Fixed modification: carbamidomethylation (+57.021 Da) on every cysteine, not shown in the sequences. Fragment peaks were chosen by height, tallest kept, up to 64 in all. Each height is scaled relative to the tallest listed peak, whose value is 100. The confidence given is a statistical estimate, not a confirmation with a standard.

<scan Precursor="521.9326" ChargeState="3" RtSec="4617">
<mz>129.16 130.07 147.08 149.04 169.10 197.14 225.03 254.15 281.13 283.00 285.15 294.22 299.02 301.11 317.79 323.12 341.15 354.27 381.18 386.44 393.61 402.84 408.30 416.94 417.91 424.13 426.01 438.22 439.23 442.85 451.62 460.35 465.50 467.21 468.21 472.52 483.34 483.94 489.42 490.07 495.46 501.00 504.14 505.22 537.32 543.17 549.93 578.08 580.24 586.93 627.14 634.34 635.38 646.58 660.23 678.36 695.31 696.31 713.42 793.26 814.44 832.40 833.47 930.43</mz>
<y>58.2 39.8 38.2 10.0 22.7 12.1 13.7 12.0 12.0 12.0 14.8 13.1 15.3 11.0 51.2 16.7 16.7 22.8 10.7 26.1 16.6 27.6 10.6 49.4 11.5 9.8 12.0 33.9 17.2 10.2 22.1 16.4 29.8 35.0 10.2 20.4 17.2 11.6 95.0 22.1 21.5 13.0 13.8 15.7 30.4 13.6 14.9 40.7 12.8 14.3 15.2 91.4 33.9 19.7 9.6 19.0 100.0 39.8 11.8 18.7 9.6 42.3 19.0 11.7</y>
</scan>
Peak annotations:
m/z 129.16: a1 or y1-H2O
m/z 147.08: y1
m/z 285.15: b2
m/z 294.22: y2
m/z 317.79: y6^2
m/z 354.27: b3-H3PO4
m/z 381.18: y3
m/z 386.44: y7^2
m/z 416.94: b7-H3PO4^2
m/z 424.13: a3
m/z 438.22: y4
m/z 465.50: b8-H3PO4^2 or b7^2
m/z 467.21: b4-H3PO4
m/z 468.21: b4-H3PO4 iso1
m/z 489.42: parent-H3PO4^3
m/z 537.32: y5
m/z 586.93: b11-H3PO4^2
m/z 634.34: y6
m/z 635.38: y6 iso1
m/z 660.23: b5-H2O or b12-H3PO4^2
m/z 678.36: b5
m/z 695.31: b6-H3PO4 or y12-H2O^2
m/z 793.26: b6
m/z 832.40: b7-H3PO4
m/z 833.47: b7-H3PO4 iso1
m/z 930.43: b7
Best match: RQS[+79.9663]ILDHPVGSFK (confidence 0.99)
Elemental formula: C66H107N20O22P; Monoisotopic mass: 1562.7606 Da; Precursor error: +9.8 ppm; Bond coverage: 9 of 12; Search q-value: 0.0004; Source protein: Vacuolar amino acid transporter 1 (AVT1, P47082); Species: Saccharomyces cerevisiae; Measured neutral mass: 1562.776 Da

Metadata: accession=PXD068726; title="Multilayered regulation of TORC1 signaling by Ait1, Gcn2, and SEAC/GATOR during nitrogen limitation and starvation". The biological material was derived from Saccharomyces cerevisiae. Enzymatic digestion was performed using trypsin. Source instrument: Orbitrap Fusion Lumos. Low-resolution MS/MS; allow 0.5 m/z on fragment masses.